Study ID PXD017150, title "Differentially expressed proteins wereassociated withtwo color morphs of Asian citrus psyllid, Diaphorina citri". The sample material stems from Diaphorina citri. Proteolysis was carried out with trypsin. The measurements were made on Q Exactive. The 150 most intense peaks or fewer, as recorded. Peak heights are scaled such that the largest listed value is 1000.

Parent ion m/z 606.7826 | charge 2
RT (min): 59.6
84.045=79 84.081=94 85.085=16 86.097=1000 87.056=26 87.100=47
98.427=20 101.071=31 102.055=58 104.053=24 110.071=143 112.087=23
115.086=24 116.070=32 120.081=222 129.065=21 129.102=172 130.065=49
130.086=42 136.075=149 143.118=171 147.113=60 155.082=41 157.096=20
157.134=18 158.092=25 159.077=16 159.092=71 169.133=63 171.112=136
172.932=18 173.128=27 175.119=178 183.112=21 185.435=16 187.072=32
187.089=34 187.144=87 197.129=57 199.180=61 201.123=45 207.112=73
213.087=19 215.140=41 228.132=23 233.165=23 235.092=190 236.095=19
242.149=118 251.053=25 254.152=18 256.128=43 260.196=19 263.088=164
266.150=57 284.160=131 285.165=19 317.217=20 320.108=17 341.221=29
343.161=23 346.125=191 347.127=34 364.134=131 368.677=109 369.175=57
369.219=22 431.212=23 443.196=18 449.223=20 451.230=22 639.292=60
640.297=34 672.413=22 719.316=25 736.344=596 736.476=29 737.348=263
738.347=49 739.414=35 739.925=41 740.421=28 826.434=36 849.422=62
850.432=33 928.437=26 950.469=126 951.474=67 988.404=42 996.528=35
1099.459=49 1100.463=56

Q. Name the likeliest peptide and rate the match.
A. IC(+45.99)TLPGMFER
How sure: 0.99

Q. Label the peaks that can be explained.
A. {"84.045": "E-H2O immonium", "86.097": "L/I immonium", "87.100": "L/I immonium M+1", "102.055": "E immonium", "104.053": "M immonium", "112.087": "R-NH3 immonium", "120.081": "F immonium", "155.082": "internal PG", "158.092": "y1-NH3", "175.119": "y1", "187.144": "internal TL-CO", "197.129": "internal TL-H2O", "215.140": "internal TL", "235.092": "a2", "236.095": "a2 M+1", "251.053": "internal C(+45.99)T", "263.088": "b2", "346.125": "b3-H2O", "347.127": "b3-H2O M+1", "364.134": "b3", "368.677": "y6 2+", "369.175": "y6 2+ M+1", "451.230": "y3", "639.292": "y5", "640.297": "y5 M+1", "719.316": "y6-NH3", "736.344": "y6", "737.348": "y6 M+1", "738.347": "y6 M+2", "849.422": "y7", "850.432": "y7 M+1", "950.469": "y8", "951.474": "y8 M+1", "1099.459": "y9", "1100.463": "y9 M+1"}

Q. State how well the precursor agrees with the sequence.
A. The expected m/z is 606.7823, making the error +0.4 ppm.